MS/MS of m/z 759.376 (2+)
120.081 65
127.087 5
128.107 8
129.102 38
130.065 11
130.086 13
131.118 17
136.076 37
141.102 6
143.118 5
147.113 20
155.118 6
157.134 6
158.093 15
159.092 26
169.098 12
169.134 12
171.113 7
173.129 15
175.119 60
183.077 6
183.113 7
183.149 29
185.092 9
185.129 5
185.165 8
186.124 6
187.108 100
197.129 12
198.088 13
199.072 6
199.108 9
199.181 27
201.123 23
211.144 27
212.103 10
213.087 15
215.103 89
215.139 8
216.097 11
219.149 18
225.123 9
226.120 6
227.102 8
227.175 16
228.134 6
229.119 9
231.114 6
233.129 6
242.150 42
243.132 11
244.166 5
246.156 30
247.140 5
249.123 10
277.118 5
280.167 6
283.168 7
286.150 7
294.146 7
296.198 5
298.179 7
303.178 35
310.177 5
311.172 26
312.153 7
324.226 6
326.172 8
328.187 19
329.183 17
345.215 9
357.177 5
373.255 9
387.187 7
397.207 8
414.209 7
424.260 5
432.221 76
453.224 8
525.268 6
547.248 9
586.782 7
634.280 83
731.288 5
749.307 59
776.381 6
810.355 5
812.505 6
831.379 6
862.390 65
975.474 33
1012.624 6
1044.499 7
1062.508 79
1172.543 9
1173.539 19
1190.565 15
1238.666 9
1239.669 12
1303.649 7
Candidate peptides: {"DVLQSLLDSDEGAR": "firm, 99%"}
PTMs: none
Elemental formula: C62H104N18O26
Theoretical neutral mass: 1516.7369 Da
Bond coverage: 12 of 13
Organism: Treponema denticola
Measured neutral mass: 1516.737 Da
Stretches of unproven order: D1-V2
Identified fragments: 175.12 = y1, 246.16 = y2, 303.18 = y3, 432.22 = y4, 547.25 = y5, 634.28 = y6, 749.31 = y7, 862.39 = y8, 975.47 = y9, 1062.51 = y10, 1190.57 = y11, 1303.65 = y12, 215.10 = b2, 328.19 = b3, 158.09 = y1-NH3, 286.15 = y3-NH3, 414.21 = y4-H2O, 1044.50 = y10-H2O, 1173.54 = y11-NH3, 586.78 = y11-H2O^2, 310.18 = b3-H2O, 525.27 = b5-H2O, 187.11 = a2, 173.13 = int SL-CO, 183.11 = int SL-H2O, 198.09 = int QS-H2O, 199.18 = int LL-CO, 201.12 = int SL, 216.10 = int QS, 227.18 = int LL, 229.12 = int LD, 242.15 = int LQ, 311.17 = int LQS-H2O, 329.18 = int LQS

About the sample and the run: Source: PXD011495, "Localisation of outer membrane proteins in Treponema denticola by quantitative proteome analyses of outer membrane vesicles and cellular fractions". The sample was prepared from Treponema denticola ATCC 35405. Recorded for this sample: strain: ATCC 35405. Proteins were cut into peptides with trypsin. The instrument in this experiment was Q Exactive; ions were fragmented by HCD.